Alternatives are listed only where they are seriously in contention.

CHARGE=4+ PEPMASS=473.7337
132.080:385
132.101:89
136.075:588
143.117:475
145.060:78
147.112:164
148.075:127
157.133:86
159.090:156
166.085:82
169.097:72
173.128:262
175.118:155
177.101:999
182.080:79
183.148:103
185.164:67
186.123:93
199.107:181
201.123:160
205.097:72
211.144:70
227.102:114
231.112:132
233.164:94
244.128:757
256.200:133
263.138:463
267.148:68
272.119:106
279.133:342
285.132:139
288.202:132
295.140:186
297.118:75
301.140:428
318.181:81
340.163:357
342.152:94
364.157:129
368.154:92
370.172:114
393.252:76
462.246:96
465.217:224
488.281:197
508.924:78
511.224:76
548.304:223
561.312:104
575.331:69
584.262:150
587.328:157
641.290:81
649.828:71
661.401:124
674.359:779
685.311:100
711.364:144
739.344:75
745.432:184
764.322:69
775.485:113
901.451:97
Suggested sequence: [Carbamidomethyl]-FYPEHFLDAQGHFVK
Estimated probability: 40%
Neutral mass: 1890.906 Da
Assigned peaks:
m/z 136.075: immonium Y
m/z 147.112: y1
m/z 177.101: a1
m/z 205.097: b1
m/z 340.163: a2
m/z 342.152: internal-GHF
m/z 368.154: b2
m/z 393.252: y3
m/z 465.217: b3
m/z 508.924: y13^3
m/z 587.328: y5
m/z 649.828: y11^2
m/z 739.344: internal-PEHFLD
m/z 901.451: y8

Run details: The sample was digested using trypsin. Fragmentation used: HCD.